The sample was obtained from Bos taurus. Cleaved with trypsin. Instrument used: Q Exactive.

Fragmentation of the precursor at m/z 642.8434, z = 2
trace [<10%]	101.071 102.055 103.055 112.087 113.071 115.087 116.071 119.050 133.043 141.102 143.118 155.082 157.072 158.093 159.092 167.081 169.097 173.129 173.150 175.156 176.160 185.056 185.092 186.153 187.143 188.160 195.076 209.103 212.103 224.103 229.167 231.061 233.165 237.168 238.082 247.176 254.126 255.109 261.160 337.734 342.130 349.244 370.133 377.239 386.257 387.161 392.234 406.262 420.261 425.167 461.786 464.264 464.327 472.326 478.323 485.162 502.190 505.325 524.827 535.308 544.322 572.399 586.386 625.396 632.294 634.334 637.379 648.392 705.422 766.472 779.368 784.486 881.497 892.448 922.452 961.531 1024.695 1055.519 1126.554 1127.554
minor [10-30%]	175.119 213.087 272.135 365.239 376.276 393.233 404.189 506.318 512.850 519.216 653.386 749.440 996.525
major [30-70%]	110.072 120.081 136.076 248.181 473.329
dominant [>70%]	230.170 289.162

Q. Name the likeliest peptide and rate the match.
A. [TMT6plex]-YLFLN[Deamidated]DNR (prob. 99%)

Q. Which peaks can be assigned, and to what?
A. [(289.162, "y2"), (230.170, "tag ion"), (136.076, "Y immonium"), (120.081, "F immonium"), (404.189, "y3"), (175.119, "y1"), (393.233, "b1"), (272.135, "y2-NH3"), (506.318, "b2"), (653.386, "b3"), (365.239, "a1"), (996.525, "b6"), (519.216, "y4"), (881.497, "b5"), (158.093, "y1-NH3"), (112.087, "R-NH3 immonium"), (766.472, "b4"), (233.165, "int(LF-CO)"), (261.160, "int(LF)"), (478.323, "a2"), (502.190, "y4-NH3"), (892.448, "y7"), (387.161, "y3-NH3"), (625.396, "a3"), (779.368, "y6"), (231.061, "int(N[Deamidated]D)"), (634.334, "p-NH3(2+)"), (632.294, "y5")]